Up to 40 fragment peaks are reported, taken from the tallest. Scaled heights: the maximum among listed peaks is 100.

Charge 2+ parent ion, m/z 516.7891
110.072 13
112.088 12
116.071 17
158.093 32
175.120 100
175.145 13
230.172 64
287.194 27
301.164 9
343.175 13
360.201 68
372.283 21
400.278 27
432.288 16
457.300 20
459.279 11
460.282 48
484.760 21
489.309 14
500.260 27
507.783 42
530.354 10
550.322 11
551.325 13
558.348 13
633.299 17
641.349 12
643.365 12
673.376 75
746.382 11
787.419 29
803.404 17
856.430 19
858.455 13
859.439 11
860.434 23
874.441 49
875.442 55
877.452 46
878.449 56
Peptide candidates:
1. (+229.16)-GIGTDNAR (secure)
Modifications: a TMT 6/10/11-plex tag on the N-terminus
Explained intensity: 54%
Backbone bonds with an ion: 7 of 7
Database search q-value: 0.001
Protein: FAD:protein FMN transferase (Dhaf_1499, B8FP26)
Neutral mass: 1031.564 Da
Peptide ends: one end was not made by the enzyme
Peak labels: 175.120 y1; 673.376 b5; 360.201 y3; 230.172 intact tag; 507.783 precursor-H2O(2+); 158.093 y1-NH3; 787.419 b6; 287.194 b1; 400.278 b2; 372.283 a2; 457.300 b3; 633.299 y6; 343.175 y3-NH3; 858.455 b7; 558.348 b4; 112.088 R-NH3 immonium; 746.382 y7; 530.354 a4

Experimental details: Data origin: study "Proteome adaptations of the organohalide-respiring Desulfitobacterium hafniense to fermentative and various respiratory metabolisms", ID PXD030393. Sample source (organism): Desulfitobacterium hafniense DCB-2. Sample details: strain: DCB-2; material: cells; extract: OFF-Gel peptide fraction; fraction: 07. The protease used was trypsin. Setup: Orbitrap Fusion Lumos, HCD.